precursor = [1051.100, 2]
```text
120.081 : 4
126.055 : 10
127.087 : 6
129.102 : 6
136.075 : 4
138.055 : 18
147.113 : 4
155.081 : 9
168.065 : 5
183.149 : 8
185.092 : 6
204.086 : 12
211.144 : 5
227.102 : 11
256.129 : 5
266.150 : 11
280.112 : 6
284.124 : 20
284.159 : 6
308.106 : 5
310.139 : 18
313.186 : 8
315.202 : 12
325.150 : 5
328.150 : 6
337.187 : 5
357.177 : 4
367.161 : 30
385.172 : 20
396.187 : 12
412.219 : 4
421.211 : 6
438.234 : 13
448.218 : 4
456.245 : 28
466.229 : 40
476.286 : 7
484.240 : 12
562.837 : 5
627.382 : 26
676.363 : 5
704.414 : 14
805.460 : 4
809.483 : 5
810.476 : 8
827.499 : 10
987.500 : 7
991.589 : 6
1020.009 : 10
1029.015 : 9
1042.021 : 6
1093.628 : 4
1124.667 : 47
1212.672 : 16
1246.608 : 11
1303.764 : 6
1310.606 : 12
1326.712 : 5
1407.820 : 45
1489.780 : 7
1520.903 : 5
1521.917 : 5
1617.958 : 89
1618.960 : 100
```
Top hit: GPETVPLPSVPSISLPSKPAK (0.99)
Mods: none | Molecular formula: C96H161N23O29 | Bonds covered: 11 of 20 | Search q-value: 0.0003 | Taxon: Bos taurus | Measured neutral mass: 2100.185 Da | Residues whose order the peaks leave open: G1-P2, P8-V10, P11-I13, S14-L15, P16-K18, P19-A20
Annotation: 127.087 = a2; 129.102 = y1-H2O; 147.113 = y1; 155.081 = b2; 183.149 = PL-CO internal; 185.092 = PS internal; 211.144 = PL internal; 227.102 = PE internal; 256.129 = a3; 266.150 = PSV-H2O internal; 284.124 = b3; 284.159 = PSV internal; 310.139 = PET-H2O internal; 313.186 = PSK internal; 315.202 = y3; 328.150 = PET internal; 357.177 = a4; 367.161 = b4-H2O; 385.172 = b4; 456.245 = a5; 466.229 = b5-H2O; 484.240 = b5; 562.837 = y11²⁺; 627.382 = y6; 676.363 = b7-H2O; 704.414 = y14²⁺; 809.483 = y16²⁺; 810.476 = y8-NH3; 827.499 = y8; 1124.667 = y11; 1407.820 = y14; 1520.903 = y15; 1521.917 = y15 M+1; 1617.958 = y16; 1618.960 = y16 M+1

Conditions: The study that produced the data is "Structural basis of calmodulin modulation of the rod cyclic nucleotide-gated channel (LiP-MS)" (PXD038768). Sample source (organism): Bos taurus. Sample conditions: material: rod outer segment membranes. Digested with trypsin. Peptides were fragmented with HCD and the spectra were recorded on Orbitrap Exploris 480.